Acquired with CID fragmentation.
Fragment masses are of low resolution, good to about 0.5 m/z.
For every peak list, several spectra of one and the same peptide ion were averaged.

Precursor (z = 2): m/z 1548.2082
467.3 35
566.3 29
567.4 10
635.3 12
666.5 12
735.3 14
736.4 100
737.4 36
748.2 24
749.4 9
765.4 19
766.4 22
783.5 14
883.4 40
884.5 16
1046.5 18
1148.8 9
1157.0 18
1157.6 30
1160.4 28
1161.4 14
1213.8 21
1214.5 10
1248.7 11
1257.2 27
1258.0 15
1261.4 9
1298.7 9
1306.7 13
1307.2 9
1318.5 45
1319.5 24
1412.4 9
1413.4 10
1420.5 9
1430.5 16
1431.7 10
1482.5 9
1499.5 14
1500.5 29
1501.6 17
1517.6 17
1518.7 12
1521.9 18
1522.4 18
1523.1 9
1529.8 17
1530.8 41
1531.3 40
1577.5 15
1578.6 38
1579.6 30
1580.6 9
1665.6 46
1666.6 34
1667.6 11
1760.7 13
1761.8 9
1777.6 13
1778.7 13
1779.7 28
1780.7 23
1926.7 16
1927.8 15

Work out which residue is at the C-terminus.
It is lysine (K).

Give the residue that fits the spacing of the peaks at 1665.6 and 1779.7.
Subtraction gives 114.1, which matches the residue mass of asparagine (N) (114.0).

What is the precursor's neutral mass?
3094.402 Da, obtained as 2 × (m/z − 1.00728).

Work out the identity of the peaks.
736.4 y6, 883.4 y7 +F, 1046.5 y8 +Y, 1160.4 y9 +N, 1261.4 y10 +T, 1318.5 y11 +G, 1578.6 y13 +PY, 1665.6 y14 +S, 1779.7 y15 +N, 1926.7 y16 +F, 1157.0 y19^2 +PEC[Carbamidomethyl], 1257.2 y21^2 +SL, 1306.7 y22^2 +V, 783.5 b8, 1430.5 b13, 1517.6 b14 +S, 1777.6 b16 +PY, 566.3 b6-NH3, 765.4 b8-H2O, 766.4 b8-NH3, 1500.5 b14-NH3, 1760.7 b16-NH3, 567.4 b6-NH3 iso1, 737.4 y6 iso1, 884.5 y7 iso1, 1161.4 y9 iso1, 1319.5 y11 iso1, 1431.7 b13 iso1, 1501.6 b14-NH3 iso1, 1518.7 b14 iso1, 1579.6 y13 iso1, 1666.6 y14 iso1, 1761.8 b16-NH3 iso1, 1778.7 b16 iso1, 1780.7 y15 iso1, 1927.8 y16 iso1

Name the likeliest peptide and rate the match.
QGANIVSLPEC[Carbamidomethyl]FNSPYGTNYFPEYAEK
Reliability: 0.99
Alternative assignments: nothing close

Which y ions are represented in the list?
y6, y7, y8, y9, y10, y11, y13, y14, y15, y16, y19, y21 and y22.

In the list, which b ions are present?
b8, b13, b14 and b16.

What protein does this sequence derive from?
Omega-amidase NIT2 (Nit2, Q497B0), residues 34 to 60.